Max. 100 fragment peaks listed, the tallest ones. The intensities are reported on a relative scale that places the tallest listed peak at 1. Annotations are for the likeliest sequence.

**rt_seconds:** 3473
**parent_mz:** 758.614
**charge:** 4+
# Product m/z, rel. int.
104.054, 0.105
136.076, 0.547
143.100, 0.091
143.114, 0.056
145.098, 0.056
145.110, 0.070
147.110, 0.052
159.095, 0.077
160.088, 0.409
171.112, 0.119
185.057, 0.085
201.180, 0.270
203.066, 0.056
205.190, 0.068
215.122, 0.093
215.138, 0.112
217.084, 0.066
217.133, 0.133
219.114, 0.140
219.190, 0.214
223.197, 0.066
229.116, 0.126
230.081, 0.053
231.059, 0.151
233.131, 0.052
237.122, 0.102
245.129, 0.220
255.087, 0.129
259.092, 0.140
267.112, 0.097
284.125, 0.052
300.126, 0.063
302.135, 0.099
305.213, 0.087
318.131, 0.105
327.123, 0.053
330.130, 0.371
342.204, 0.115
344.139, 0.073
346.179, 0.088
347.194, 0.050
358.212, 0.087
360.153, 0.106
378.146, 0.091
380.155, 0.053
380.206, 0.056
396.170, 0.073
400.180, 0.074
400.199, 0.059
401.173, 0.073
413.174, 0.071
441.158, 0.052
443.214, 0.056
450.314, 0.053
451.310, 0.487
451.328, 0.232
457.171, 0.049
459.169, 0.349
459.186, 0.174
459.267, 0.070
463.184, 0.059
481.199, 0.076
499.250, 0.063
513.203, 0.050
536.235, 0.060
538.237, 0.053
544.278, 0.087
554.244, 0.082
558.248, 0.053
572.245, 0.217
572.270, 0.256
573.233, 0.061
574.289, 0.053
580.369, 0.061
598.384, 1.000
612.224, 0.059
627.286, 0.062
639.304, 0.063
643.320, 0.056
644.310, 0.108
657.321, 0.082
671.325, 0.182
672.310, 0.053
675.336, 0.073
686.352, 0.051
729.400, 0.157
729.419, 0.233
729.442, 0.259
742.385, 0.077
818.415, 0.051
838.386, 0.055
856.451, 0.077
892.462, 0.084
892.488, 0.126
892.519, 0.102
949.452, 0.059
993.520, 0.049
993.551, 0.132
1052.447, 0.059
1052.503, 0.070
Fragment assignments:
451.310: y1 +K(itraq8)
598.384: y2 +F
729.419: y3 +M
892.488: y4 +Y
993.551: y5 +T
644.310: y7++ +YM
231.059: b2 +DD
330.130: b3 +V
459.169: b4 +E
572.245: b5 +L
671.325: b6 +V
580.369: y2-H2O
441.158: b4-H2O
554.244: b5-H2O
1052.503: b10-H2O
203.066: a2
302.135: a3
358.212: internal PFI
360.153: internal DPF
400.180: internal AVND
104.054: imm. M
136.076: imm. Y
305.213: tag ion
Likeliest peptide: DDVELVAVNDPFITTDYMTYMFK(itraq8) (prob. 90%)
Modifications: an iTRAQ 8-plex tag on K23
Chemical formula: C131[13C]7H207N28[15N]O43S2
Monoisotopic mass: 3030.4549 Da
Explained intensity: 40%
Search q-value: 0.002
Residues whose order the peaks leave open: A7-D16, Y17-M18

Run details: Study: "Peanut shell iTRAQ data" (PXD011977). The specimen is from Arachis hypogaea. The sample: run type: fraction series; material: shell; extract: high-pH reversed-phase peptide fraction; itraq channels: mixed treatment conditions. enzyme=trypsin. Acquisition instrument: TripleTOF 5600.